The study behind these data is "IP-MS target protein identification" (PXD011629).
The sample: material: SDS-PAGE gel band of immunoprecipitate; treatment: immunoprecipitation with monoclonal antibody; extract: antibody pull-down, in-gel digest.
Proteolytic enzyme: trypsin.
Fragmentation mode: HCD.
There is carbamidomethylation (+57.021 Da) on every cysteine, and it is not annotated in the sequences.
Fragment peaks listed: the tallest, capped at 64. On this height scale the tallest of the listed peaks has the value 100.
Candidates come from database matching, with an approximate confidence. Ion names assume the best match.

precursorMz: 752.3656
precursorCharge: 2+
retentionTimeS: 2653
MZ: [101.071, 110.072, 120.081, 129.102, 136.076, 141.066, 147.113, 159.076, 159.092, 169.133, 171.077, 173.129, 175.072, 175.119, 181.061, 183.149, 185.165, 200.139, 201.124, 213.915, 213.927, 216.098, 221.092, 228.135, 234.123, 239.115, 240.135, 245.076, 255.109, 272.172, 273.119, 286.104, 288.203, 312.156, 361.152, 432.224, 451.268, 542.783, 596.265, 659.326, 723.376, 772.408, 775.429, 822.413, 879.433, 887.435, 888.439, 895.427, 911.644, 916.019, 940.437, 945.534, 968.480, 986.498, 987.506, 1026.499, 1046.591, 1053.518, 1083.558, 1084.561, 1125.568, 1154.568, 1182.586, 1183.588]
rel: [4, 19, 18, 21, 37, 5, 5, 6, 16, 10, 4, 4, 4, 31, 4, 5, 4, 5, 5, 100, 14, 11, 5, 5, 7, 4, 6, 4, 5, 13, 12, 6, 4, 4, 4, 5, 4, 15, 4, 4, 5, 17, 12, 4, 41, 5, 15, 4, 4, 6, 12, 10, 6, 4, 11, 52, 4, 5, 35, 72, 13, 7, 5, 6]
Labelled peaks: y1 175.119 | y2 288.203 | y3 451.268 | y6 822.413 | y7 879.433 | y8 1026.499 | y9 1125.568 | y10 1182.586 | b2 221.092 | b4-H2O 361.152 | int GTG 216.098 | int VFGQ 432.224 | immonium Q 101.071 | immonium F 120.081 | immonium Y 136.076 | y10 13C 1183.588
Best candidate: YGTGVFGQNEYLR (confidence 0.99)
Formula: C68H98N18O21; Calculated monoisotopic mass: 1502.7154 Da; Precursor mass error: +0.8 ppm; Explained intensity: 31%; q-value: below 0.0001; Species: Homo sapiens; Neutral mass: 1502.717 Da